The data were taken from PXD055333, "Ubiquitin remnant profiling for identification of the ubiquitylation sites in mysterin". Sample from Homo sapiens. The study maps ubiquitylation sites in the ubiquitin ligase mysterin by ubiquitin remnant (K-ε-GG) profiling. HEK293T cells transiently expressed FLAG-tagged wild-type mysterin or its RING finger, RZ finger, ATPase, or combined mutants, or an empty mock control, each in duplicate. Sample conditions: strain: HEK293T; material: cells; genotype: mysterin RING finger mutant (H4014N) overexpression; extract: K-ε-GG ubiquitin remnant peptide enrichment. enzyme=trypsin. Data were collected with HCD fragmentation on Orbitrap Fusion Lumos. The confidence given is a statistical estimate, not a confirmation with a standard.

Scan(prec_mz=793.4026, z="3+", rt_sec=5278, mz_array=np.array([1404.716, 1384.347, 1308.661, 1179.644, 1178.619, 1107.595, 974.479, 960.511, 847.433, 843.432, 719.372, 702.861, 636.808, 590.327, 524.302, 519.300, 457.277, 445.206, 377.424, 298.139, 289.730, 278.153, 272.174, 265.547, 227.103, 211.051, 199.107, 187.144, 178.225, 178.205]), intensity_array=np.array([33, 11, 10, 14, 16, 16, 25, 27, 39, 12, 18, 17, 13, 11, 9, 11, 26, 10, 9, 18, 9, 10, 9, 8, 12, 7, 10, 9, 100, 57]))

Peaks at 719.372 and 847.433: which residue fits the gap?
The distance between the peaks is 128.061, which fits the residue mass of glutamine (Q), 128.059.

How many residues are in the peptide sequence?
20 amino acid residues.

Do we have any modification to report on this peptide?
Yes. What should be reported: a diglycine remnant of ubiquitin on K3.

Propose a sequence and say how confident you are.
TLK[+114.0429]PGTMMPEAFLQEAQIMK [0.99]

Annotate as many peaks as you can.
  847.433 y7
  1404.716 y12
  960.511 y8
  457.277 b3
  974.479 b8
  298.139 int PEA
  719.372 y6
  702.861 y12++
  1107.595 y9
  1178.619 y10
  227.103 int PE
  843.432 b7
  519.300 y4
  590.327 y5
  278.153 y2
  199.107 int PE-CO
  445.206 int PEAF
  187.144 a2

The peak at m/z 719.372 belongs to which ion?
m/z 719.372: y6, the last 6 residues (EAQIMK), charge 1+.

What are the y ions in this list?
y2, y4, y5, y6, y7, y8, y9, y10 and y12.